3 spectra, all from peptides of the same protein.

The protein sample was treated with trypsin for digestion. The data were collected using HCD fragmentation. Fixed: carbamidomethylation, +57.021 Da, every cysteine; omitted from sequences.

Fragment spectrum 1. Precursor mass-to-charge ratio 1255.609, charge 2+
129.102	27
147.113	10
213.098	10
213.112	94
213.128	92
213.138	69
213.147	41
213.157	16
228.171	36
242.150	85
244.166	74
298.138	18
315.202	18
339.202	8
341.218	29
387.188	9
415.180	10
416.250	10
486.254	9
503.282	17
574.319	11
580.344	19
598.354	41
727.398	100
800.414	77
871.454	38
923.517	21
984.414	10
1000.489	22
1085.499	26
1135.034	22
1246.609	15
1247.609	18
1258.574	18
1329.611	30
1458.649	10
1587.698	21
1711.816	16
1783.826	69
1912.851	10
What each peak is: y1 +K at 147.11, y2 +P at 244.17, y3 +A at 315.20, y4 +T at 416.25, y5 +S at 503.28, y6 +A at 574.32, y8 +PE at 800.41, y9 +A at 871.45, y10 +E at 1000.49, y12 +EE at 1258.57, y13 +A at 1329.61, y14 +E at 1458.65, y15 +E at 1587.70, y17 +PV at 1783.83, y18 +E at 1912.85, y20++ +KE at 1085.50, y21++ +V at 1135.03, b2 +IQ at 242.15, b3 +V at 341.22, b5 +KE at 598.35, b6 +E at 727.40, b8 +PV at 923.52, y1-H2O at 129.10, y5-NH3 at 486.25, b5-H2O at 580.34, precursor-H2O++ at 1246.61, int. VK at 228.17, int. EAP at 298.14, int. KEE at 387.19
Assignment: IQVKEEPVEEAEEEAPEASTAPK
Confidence: secure, 99%

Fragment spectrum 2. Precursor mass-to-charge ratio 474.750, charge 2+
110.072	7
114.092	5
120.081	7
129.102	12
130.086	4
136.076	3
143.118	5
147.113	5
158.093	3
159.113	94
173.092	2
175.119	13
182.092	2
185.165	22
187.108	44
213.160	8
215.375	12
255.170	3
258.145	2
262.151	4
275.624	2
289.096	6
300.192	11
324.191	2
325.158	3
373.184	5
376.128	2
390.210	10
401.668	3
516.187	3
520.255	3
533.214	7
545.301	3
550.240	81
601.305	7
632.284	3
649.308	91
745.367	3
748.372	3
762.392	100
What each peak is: y1 +R at 175.12, y2 +S at 262.15, y3 +Q at 390.21, y4 +C at 550.24, y4++ at 275.62, y5 +V at 649.31, y5++ at 325.16, y6 +I at 762.39, b2 +SV at 187.11, b3 +I at 300.19, y1-NH3 at 158.09, y3-NH3 at 373.18, y4-NH3 at 533.21, y5-NH3 at 632.28, y6-NH3 at 745.37, a2 at 159.11, int. VI-CO at 185.17, int. VI at 213.16, int. CQ at 289.10, int. CQS at 376.13
Assignment: SVIVCQSR
Confidence: secure, 99%

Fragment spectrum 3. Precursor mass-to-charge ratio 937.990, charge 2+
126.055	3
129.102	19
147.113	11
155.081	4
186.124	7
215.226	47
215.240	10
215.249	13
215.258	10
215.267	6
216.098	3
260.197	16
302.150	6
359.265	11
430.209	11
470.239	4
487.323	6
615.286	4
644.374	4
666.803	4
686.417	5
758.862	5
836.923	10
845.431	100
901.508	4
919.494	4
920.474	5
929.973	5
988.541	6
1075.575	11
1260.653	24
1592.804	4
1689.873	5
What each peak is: y1 +K at 147.11, y2 +I at 260.20, y3 +V at 359.27, y4 +Q at 487.32, y6 +AQ at 686.42, y8 +SQ at 901.51, y9 +S at 988.54, y10 +S at 1075.58, y12 +GQ at 1260.65, y15 +GFQ at 1592.80, y16++ +P at 845.43, b2 +GK at 186.12, b15++ at 758.86, y1-H2O at 129.10, y16-NH3++ at 836.92, b5-NH3 at 470.24, int. PG at 155.08, int. QS at 216.10, int. PGF at 302.15, int. PGFQ at 430.21, int. PGFQGQ at 615.29
Assignment: GKPGFQGQSSSQAQQVIK
Confidence: secure, 99%

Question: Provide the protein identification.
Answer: Zinc finger and BTB domain-containing protein 21 (ZBTB21, Q9ULJ3, Homo sapiens).

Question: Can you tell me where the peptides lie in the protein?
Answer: SVIVCQSR (148-155), GKPGFQGQSSSQAQQVIK (642-659), IQVKEEPVEEAEEEAPEASTAPK (876-898).

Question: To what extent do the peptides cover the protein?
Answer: Covered residues: 49/1066 (5%).